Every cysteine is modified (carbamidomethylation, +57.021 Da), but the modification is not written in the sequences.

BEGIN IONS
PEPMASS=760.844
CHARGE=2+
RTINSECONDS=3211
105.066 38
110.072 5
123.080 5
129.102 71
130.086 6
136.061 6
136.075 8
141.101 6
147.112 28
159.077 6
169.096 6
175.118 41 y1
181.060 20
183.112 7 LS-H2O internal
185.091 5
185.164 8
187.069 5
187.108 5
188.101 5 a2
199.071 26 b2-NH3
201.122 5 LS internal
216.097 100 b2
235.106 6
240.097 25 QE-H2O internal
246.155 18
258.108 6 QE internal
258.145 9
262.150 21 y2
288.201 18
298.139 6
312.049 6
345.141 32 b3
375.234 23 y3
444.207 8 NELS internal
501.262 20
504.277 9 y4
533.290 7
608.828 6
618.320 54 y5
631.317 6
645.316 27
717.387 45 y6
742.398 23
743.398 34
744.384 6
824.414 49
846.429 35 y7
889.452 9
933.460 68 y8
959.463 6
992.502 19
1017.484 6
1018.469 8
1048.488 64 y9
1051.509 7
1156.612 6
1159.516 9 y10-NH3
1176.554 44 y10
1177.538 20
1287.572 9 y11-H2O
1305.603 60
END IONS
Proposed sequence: SQEQDSEVNELSR [99%]
Modifications: none; Calculated mass: 1519.6750 Da; Bonds covered: 11 of 12; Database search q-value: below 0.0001

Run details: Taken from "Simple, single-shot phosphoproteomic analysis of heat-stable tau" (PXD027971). The study covers Macaca mulatta and Rattus norvegicus. Experimental condition: material: dorsolateral prefrontal cortex; time: 28.6 years of age; age group: aged; extract: heat-stable fraction, total lysate (unenriched). The protease here was trypsin. What were the spectra measured on? Q Exactive.